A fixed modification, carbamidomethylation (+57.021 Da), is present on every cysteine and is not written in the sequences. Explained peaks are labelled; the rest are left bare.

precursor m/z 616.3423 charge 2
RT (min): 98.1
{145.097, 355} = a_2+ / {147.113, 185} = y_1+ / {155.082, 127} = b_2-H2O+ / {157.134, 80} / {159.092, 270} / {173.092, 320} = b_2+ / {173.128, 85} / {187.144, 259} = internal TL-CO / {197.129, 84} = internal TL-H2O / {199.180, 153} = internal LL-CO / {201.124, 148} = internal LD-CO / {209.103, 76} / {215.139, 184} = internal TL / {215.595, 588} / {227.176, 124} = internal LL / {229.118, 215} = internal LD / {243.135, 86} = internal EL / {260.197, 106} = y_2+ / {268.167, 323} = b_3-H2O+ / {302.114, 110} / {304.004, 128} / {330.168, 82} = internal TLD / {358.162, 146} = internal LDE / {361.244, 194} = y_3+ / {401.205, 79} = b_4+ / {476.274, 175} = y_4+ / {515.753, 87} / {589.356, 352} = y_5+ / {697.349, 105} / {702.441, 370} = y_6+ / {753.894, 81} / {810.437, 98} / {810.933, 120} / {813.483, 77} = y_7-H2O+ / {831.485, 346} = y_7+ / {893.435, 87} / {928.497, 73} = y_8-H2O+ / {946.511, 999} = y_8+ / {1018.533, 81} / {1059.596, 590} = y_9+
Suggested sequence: ATLDELLDTLK
How sure: confident
PTMs: none
Chemical formula: C54H94N12O20
Mass error: -0.6 ppm
Explained intensity: 76%
Protein: Centrosomal protein 131 (CEP131, A0A3Q1M407)
Species: Bos taurus
Precursor neutral mass: 1230.670 Da
Order not fixed by the main ion series: A1-T2

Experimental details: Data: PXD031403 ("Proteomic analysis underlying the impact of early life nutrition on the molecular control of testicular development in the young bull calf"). Derived from Bos taurus. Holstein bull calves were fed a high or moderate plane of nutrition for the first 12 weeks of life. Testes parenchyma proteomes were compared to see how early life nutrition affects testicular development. Recorded for this sample: material: testes parenchyma. Peptides were generated by digestion with trypsin. Instrument and fragmentation method: Q Exactive, HCD.